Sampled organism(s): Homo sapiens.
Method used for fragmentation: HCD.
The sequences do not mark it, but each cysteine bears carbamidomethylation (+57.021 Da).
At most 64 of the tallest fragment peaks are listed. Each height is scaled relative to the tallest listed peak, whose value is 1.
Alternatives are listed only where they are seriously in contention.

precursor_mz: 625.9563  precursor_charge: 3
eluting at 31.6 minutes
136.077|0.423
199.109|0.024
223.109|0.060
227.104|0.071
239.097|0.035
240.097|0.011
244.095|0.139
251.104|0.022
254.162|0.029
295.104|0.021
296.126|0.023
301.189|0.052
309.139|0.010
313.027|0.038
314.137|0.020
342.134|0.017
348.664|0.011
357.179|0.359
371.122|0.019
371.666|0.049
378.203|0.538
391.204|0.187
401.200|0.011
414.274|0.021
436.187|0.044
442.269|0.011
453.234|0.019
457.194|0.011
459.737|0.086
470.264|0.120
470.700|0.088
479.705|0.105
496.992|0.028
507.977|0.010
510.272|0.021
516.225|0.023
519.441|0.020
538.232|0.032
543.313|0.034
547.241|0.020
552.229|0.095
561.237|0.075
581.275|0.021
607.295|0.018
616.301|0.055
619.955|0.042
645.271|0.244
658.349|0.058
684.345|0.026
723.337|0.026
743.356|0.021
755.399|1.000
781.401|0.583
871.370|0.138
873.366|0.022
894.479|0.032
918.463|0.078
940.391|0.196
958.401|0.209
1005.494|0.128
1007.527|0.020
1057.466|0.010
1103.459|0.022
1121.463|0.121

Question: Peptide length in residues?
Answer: Number of residues: 16.

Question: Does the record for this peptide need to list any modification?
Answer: Yes: oxidation on M3.

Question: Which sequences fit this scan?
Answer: RPM[Oxidation]DEPESYPDEIGPK (99%)

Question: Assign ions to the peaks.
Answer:
m/z 136.077: immonium Y
m/z 199.109: internal EP-CO
m/z 223.109: internal SY-CO
m/z 227.104: internal EP
m/z 251.104: internal SY
m/z 254.162: b_2
m/z 301.189: y_3
m/z 314.137: b_5-H2O 2+
m/z 342.134: internal DEP
m/z 371.666: b_6 2+
m/z 378.203: y_7 2+
m/z 401.200: b_3
m/z 414.274: y_4
m/z 436.187: b_7 2+
m/z 459.737: y_8 2+
m/z 470.700: b_8-H2O 2+
m/z 479.705: b_8 2+
m/z 516.225: b_4
m/z 543.313: y_5
m/z 552.229: b_9-H2O 2+
m/z 561.237: b_9 2+
m/z 581.275: b_5-CH4SO
m/z 607.295: y_11-H2O 2+
m/z 616.301: y_11 2+
m/z 619.955: parent-H2O 3+
m/z 645.271: b_5
m/z 658.349: y_6
m/z 755.399: y_7
m/z 871.370: b_7
m/z 918.463: y_8
m/z 940.391: b_8-H2O
m/z 958.401: b_8
m/z 1005.494: y_9
m/z 1057.466: b_9-CH4SO
m/z 1103.459: b_9-H2O
m/z 1121.463: b_9

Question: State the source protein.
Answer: Procollagen galactosyltransferase 2 (COLGALT2, Q8IYK4), residues 119 to 134.